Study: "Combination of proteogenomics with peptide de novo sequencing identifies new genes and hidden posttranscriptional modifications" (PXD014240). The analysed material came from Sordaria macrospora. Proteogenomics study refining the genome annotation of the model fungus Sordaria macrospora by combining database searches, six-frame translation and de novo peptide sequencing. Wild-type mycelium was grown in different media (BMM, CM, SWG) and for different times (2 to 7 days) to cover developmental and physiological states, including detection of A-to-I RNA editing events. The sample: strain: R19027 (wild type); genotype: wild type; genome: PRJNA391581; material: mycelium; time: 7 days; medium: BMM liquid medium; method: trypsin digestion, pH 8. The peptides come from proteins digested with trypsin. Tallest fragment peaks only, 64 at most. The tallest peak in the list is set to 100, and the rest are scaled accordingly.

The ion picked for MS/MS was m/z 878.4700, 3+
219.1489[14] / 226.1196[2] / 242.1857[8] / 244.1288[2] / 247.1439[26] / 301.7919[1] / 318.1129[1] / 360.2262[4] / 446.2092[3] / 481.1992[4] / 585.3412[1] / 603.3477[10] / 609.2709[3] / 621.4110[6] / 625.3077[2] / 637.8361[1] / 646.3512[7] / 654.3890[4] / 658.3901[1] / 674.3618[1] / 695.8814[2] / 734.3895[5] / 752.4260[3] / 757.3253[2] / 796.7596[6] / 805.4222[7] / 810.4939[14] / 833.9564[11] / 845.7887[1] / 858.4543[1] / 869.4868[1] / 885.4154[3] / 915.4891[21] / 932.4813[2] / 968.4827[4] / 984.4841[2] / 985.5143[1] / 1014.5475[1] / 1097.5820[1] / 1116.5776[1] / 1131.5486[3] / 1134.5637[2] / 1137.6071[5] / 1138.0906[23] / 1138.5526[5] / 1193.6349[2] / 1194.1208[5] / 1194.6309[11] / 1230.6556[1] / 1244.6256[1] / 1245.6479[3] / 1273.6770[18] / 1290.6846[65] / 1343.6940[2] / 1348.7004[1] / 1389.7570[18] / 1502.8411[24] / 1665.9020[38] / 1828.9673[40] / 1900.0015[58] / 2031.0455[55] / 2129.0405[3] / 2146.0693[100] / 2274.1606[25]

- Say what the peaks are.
  219.1489,a2
242.1857,IK internal
244.1288,KD internal
247.1439,b2
318.1129,DMA internal
360.2262,b3
481.1992,PPNGD internal
585.3412,b5-H2O
603.3477,b5
654.3890,y6
734.3895,b6
805.4222,b7
810.4939,y7
968.4827,b8
1131.5486,b9
1193.6349,y11
1194.1208,y21²⁺
1194.6309,b21²⁺
1244.6256,b10
1273.6770,y12-NH3
1290.6846,y12
1343.6940,b11
1389.7570,y13
1502.8411,y14
1665.9020,y15
1828.9673,y16
1900.0015,y17
2031.0455,y18
2129.0405,y19-NH3
2146.0693,y19
2274.1606,y20

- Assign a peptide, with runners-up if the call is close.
  VFIKDMAYYIVPPNGDRPLTPAR - secure, 99%